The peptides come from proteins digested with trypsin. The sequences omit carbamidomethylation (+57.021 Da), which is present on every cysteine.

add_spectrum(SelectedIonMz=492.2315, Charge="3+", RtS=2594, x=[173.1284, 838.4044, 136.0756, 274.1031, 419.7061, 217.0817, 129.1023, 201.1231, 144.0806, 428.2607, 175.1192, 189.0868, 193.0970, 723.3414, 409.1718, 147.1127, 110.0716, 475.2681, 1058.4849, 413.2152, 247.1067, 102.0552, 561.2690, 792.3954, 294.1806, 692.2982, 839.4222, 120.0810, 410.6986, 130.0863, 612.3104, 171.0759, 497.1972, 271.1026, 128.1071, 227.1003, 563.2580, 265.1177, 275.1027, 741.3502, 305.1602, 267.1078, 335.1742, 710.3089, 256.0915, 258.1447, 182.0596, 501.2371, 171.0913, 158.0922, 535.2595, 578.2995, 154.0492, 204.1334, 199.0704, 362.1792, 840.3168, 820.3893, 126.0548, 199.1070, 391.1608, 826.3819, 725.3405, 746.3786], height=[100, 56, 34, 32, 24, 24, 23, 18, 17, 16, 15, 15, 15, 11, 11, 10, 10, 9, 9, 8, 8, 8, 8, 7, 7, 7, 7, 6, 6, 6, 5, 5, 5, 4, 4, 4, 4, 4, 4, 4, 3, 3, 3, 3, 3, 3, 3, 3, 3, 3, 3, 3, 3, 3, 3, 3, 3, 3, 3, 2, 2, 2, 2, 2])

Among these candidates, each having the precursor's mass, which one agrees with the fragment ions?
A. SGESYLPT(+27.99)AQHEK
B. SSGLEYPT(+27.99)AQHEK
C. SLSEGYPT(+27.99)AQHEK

The peptide is SLSEGYPT(+27.99)AQHEK (C).

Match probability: 0.90
Assignments:
- immonium E, 102.0552
- immonium H, 110.0716
- y1-H2O, 129.1023
- y1-NH3, 130.0863
- immonium Y, 136.0756
- y1, 147.1127
- a2, 173.1284
- int. SE-CO, 189.0868
- int. SE-H2O, 199.0704
- int. PT(+27.99)-CO, 199.1070
- b2, 201.1231
- int. SE, 217.0817
- int. PT(+27.99), 227.1003
- int. SEG-H2O, 256.0915
- y2-H2O, 258.1447
- int. HE, 267.1078
- int. SEG, 274.1031
- y7-H2O++, 410.6986
- y3, 413.2152
- y7++, 419.7061
- y8++, 501.2371
- int. PT(+27.99)AQH, 563.2580
- y5, 612.3104
- int. PT(+27.99)AQHE, 692.2982
- y6-H2O, 723.3414
- y6, 741.3502
- y7-H2O, 820.3893
- y7, 838.4044
- y9, 1058.4849